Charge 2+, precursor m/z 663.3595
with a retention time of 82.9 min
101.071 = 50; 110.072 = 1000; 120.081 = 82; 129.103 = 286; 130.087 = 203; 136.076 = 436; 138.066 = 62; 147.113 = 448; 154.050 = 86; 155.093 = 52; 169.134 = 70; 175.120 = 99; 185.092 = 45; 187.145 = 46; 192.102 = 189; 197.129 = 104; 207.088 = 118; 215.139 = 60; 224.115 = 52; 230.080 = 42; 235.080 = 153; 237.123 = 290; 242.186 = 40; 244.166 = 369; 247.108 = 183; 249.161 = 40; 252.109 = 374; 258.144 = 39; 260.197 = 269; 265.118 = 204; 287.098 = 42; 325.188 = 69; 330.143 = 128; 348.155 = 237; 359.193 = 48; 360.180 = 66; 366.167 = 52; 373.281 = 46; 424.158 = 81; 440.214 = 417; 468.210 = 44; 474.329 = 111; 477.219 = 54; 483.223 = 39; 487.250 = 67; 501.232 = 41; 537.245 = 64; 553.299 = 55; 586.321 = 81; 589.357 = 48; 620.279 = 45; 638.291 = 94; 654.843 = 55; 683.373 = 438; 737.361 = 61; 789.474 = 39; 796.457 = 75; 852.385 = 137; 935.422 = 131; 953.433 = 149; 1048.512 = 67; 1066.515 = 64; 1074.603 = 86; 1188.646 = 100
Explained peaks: 110.072 [imm. H], 129.103 [y1-H2O], 130.087 [y1-NH3], 147.113 [y1], 187.145 [internal-LT-CO], 197.129 [internal-LT-H2O], 215.139 [internal-LT], 224.115 [a2], 235.080 [b2-NH3], 242.186 [y2-H2O], 252.109 [b2], 260.197 [y2], 287.098 [internal-NGD], 360.180 [b7-H2O++], 373.281 [y3], 424.158 [b4], 468.210 [b9-H2O++], 474.329 [y4], 477.219 [b9++], 537.245 [b5], 586.321 [y11-NH3++], 589.357 [y5], 620.279 [b6-H2O], 638.291 [b6], 654.843 [precursor-NH3++], 737.361 [b7], 789.474 [y7], 852.385 [b8], 935.422 [b9-H2O], 953.433 [b9], 1048.512 [b10-H2O], 1066.515 [b10], 1074.603 [y10], 1188.646 [y11]
Putative IDs:
- HNGDLTVDTIIK (firm, 99%)
PTMs: none
Molecular formula: C57H96N16O20
Matched intensity: 53%
Bonds covered: 10 of 11
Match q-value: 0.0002
Protein: Large ribosomal subunit protein uL11 (rpl-12, P61866)
Species: Caenorhabditis elegans
Precursor neutral mass: 1324.704 Da
Residues the ladder does not order: G3-D4

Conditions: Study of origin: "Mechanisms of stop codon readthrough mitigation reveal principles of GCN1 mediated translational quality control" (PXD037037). Organisms in this study: Caenorhabditis elegans and Homo sapiens. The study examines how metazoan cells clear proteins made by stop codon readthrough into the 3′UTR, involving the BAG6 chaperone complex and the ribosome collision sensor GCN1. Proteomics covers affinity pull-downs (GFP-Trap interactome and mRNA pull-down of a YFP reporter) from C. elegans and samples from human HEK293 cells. Cleavage enzyme: trypsin. Mass spectrometer: Q Exactive HF. Fragmentation method: HCD.